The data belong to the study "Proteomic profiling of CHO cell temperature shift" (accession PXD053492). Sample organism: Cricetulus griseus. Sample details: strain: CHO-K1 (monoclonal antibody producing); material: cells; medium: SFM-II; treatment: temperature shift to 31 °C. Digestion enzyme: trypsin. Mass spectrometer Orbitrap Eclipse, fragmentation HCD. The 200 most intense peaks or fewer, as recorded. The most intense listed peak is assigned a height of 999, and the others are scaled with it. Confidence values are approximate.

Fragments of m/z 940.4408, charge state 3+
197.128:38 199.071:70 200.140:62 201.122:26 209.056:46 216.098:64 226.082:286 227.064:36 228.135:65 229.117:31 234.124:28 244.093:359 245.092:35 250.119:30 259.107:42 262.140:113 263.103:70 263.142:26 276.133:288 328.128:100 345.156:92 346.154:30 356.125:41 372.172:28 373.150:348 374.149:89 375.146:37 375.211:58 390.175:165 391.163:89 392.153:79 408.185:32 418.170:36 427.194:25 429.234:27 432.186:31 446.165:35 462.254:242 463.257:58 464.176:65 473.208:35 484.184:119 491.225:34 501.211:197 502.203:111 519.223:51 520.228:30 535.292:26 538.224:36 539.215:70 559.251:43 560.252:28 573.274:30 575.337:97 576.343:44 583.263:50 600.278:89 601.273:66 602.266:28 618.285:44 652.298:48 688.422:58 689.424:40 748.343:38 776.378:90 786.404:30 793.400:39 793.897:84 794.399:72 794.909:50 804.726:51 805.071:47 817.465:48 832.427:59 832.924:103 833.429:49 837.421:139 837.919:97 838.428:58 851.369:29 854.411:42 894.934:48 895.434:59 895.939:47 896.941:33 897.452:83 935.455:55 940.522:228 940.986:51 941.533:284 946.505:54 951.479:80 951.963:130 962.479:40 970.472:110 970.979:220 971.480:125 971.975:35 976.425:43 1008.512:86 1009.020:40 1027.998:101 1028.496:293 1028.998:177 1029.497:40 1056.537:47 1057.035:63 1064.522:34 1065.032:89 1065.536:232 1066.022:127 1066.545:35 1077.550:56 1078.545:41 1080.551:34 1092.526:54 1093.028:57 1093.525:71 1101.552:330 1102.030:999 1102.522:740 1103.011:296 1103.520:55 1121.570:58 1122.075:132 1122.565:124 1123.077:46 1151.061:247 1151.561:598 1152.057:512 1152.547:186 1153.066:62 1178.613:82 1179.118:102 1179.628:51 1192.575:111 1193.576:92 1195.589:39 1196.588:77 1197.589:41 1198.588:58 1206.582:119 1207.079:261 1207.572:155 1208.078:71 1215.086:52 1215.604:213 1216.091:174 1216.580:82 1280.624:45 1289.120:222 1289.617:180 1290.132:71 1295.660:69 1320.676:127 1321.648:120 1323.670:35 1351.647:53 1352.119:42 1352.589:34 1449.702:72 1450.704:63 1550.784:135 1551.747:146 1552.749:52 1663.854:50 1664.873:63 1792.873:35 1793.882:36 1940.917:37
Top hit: ENFQVFDFELTEKDMEELLSLDK 0.99
Chemical formula: C126H191N27O44S
Theoretical neutral mass: 2818.3259 Da
Error: -9.0 ppm
Share of listed intensity explained: 39%
Bond coverage: 19 of 22
Precursor neutral mass: 2818.301 Da
Order not shown by the fragments: E1-N2, S20-L21, D22-K23
Peak assignments: 216.098 (a2) | 226.082 (b2-H2O) | 227.064 (b2-NH3) | 244.093 (b2) | 262.140 (y2) | 263.142 (y2 13C) | 373.150 (b3-H2O) | 390.175 (NFQ internal) | 391.163 (b3) | 429.234 (LSLD internal) | 462.254 (y4) | 463.257 (y4 13C) | 491.225 (a4) | 501.211 (b4-H2O) | 502.203 (b4-NH3) | 519.223 (b4) | 520.228 (b4 13C) | 539.215 (FDFE internal) | 575.337 (y5) | 576.343 (y5 13C) | 600.278 (b5-H2O) | 601.273 (b5-NH3) | 618.285 (b5) | 688.422 (y6) | 689.424 (y6 13C) | 748.343 (b6-NH3) | 817.465 (y7) | 832.427 (y14++) | 832.924 (y14++ 13C) | 833.429 (y14++ 13C2) | 946.505 (y8) | 970.472 (y16++) | 970.979 (y16++ 13C) | 971.480 (y16++ 13C2) | 971.975 (y16++ 13C3) | 1027.998 (y17++) | 1077.550 (y9) | 1078.545 (y9 13C) | 1092.526 (y18-H2O++) | 1093.028 (y18-H2O++ 13C) | 1093.525 (y18-H2O++ 13C2) | 1151.061 (y19++) | 1151.561 (y19++ 13C) | 1152.057 (y19++ 13C2) | 1192.575 (y10) | 1193.576 (y10 13C) | 1206.582 (y20-NH3++) | 1207.079 (y20-NH3++ 13C) | 1207.572 (y20-NH3++ 13C2) | 1208.078 (y20-NH3++ 13C3) | 1215.086 (y20++) | 1320.676 (y11) | 1352.589 (b11-H2O) | 1449.702 (y12) | 1450.704 (y12 13C) | 1550.784 (y13) | 1663.854 (y14) | 1792.873 (y15) | 1793.882 (y15 13C)